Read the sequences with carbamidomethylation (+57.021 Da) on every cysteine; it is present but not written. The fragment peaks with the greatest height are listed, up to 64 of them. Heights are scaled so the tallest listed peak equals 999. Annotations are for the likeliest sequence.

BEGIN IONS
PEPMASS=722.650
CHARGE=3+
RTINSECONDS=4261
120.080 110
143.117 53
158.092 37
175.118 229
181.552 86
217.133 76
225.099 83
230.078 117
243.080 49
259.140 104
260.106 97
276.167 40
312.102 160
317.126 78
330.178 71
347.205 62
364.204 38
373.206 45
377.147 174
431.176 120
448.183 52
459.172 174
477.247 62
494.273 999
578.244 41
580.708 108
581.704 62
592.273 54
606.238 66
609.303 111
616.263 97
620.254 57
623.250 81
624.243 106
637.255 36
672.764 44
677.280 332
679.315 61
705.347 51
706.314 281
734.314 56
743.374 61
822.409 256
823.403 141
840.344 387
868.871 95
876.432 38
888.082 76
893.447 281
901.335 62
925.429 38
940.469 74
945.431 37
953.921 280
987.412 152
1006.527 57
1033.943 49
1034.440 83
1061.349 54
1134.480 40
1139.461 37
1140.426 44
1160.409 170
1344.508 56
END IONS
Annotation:
175.118  y(1)
276.167  y(2)
347.205  y(3)
494.273  y(4)
609.303  y(5)
822.409  y(7)
893.447  y(8)
1006.527  y(9)
868.871  y(15)^2
925.429  y(16)^2
953.921  y(17)^2
1033.943  y(18)^2
260.106  b(2)
317.126  b(3)
1160.409  b(10)
1344.508  b(12)
158.092  y(1)-NH3
259.140  y(2)-NH3
330.178  y(3)-NH3
477.247  y(4)-NH3
592.273  y(5)-NH3
706.314  y(6)-NH3
876.432  y(8)-NH3
230.078  ND internal
377.147  NDF internal
448.183  NDFA internal
120.080  F immonium
1034.440  y(18)^2+i
Leading candidate: VCGLCGNFDDIAVNDFATR with a sodium ion in place of a proton (+21.982 Da) (unlocalised) [0.90]
Organism: Homo sapiens; Neutral mass: 2164.928 Da

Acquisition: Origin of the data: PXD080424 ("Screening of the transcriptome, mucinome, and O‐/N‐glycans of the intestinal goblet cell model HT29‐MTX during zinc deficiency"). The sample originates from Homo sapiens. The digest was prepared with trypsin. Setup: Orbitrap Eclipse, HCD.